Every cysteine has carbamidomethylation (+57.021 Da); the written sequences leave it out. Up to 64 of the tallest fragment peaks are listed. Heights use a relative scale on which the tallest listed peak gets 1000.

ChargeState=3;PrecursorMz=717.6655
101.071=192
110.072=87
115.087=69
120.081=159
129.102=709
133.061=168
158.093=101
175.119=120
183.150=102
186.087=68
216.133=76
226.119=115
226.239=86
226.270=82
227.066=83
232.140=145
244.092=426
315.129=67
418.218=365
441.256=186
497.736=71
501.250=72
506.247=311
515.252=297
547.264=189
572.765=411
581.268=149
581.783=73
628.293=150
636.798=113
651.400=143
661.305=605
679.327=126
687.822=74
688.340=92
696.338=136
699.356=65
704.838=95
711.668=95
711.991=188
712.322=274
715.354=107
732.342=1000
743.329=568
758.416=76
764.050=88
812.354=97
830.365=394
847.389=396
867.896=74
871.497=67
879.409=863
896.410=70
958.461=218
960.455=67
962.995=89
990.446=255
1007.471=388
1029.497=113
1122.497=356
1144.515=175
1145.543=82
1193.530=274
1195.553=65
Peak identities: 175.12 = y1 +R, 232.14 = y2 +G, 418.22 = y3 +W, 547.26 = y4 +E, 661.31 = y5 +N, 732.34 = y6 +A, 879.41 = y7 +F, 1007.47 = y8 +Q, 1122.50 = y9 +D, 1193.53 = y10 +A, 704.84 = y12^2+ +SK, 679.33 = y17^3+, 244.09 = b2 +DQ, 743.33 = b6, 830.37 = b7 +S, 958.46 = b8 +K, 1029.50 = b9 +A, 515.25 = b9^2+, 1144.52 = b10 +D, 572.77 = b10^2+, 636.80 = b11^2+ +Q, 158.09 = y1-NH3, 990.45 = y8-NH3, 896.41 = y15-NH3^2+, 227.07 = b2-NH3, 812.35 = b7-H2O, 506.25 = b9-H2O^2+, 711.67 = prec-H2O^3+, 711.99 = prec-NH3^3+, 186.09 = int AN, 216.13 = int SK, 315.13 = int ADQ, 101.07 = Q immonium, 120.08 = F immonium, 712.32 = prec-NH3^3+ M+1
Likeliest peptide: DQVREDSKADQFANEWGR
Probability correct: 99%
Calculated mass: 2149.9777 Da | Mass error: -1.4 ppm | Intensity explained: 71% | Cleavages seen: 14 of 17 | Observed mass: 2149.975 Da

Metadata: The digest was prepared with trypsin. The instrument was Orbitrap Exploris 480.